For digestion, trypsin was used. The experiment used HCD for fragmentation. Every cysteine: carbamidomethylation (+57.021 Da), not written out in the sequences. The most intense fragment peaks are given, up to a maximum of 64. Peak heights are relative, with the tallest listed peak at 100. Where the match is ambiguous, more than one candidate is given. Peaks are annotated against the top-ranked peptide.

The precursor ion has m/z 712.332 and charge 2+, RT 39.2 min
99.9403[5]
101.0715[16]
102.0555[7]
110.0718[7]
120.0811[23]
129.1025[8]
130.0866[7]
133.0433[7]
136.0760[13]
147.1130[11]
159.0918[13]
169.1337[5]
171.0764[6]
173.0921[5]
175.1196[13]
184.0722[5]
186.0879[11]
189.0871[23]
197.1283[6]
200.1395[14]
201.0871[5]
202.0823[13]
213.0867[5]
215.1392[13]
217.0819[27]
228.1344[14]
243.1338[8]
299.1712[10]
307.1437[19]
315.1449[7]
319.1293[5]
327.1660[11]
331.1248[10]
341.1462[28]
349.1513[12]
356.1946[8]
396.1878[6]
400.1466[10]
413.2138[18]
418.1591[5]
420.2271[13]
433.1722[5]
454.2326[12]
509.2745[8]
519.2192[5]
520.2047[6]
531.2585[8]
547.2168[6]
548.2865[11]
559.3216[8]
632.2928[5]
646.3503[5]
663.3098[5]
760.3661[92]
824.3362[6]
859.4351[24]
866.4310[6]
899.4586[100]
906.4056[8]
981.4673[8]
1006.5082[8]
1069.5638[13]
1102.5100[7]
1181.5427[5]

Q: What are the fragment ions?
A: y1+ 147.11, y2+ 307.14, y3+ 420.23, y4+ 548.29, y5+ 663.31, y6+ 760.37, y7+ 859.44, y8+ 1006.51, b2+ 217.08, b3+ 331.12, b4+ 418.16, y1-H2O+ 129.10, y1-NH3+ 130.09, y4-NH3+ 531.26, b4-H2O+ 400.15, b5-H2O+ 547.22, a2+ 189.09, PDQ internal 341.15, NSF internal 349.15, PDQL internal 454.23, immonium Q 101.07, immonium E 102.06, immonium F 120.08, immonium C(cam) 133.04

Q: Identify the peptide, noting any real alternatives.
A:
* SENSFVPDQLCK | very high
Another precursor seems to contribute: NLQGIPGGEAALER, charge 2, m/z 712.88; its peaks: y1+ 175.12, b2+ 228.13, b3+ 356.19, b4+ 413.21, y5+ 559.32, y9+ 899.46, y11+ 1069.56